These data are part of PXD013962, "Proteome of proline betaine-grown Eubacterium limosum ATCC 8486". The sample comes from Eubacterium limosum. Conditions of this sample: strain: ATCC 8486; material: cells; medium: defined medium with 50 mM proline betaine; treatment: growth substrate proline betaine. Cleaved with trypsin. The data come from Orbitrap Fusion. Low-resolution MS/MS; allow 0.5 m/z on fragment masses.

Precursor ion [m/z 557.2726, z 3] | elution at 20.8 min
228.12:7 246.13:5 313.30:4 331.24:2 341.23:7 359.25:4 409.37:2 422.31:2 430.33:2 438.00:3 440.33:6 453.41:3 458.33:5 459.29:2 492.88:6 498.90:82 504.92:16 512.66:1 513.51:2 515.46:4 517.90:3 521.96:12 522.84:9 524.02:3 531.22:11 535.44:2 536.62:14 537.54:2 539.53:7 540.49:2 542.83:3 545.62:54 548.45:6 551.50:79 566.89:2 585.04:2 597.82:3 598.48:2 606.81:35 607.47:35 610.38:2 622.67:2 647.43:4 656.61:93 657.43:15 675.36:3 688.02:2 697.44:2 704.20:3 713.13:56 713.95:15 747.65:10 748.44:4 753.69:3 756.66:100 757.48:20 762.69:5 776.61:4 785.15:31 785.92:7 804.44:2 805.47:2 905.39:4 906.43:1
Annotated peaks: 228.12 -> b3-18, 246.13 -> b3, 341.23 -> b4-18, 359.25 -> b4, 440.33 -> b5-18, 453.41 -> y7(2+), 458.33 -> b5, 459.29 -> b5 iso1, 504.92 -> y13(3+), 521.96 -> y8(2+), 551.50 -> precursor-18(3+), 566.89 -> b11(2+), 606.81 -> y10(2+), 656.61 -> y11(2+), 675.36 -> y5, 713.13 -> y12(2+), 756.66 -> y13(2+), 785.15 -> y14(2+), 905.39 -> y7, 906.43 -> y7 iso1
Putative IDs:
  TGSLVVAHTEHEMMK (confidence 99%)
PTMs: none | Molecular formula: C70H116N20O23S2 | Precursor mass error: -0.2 ppm | Matched intensity: 56% | Bonds covered: 9 of 14 | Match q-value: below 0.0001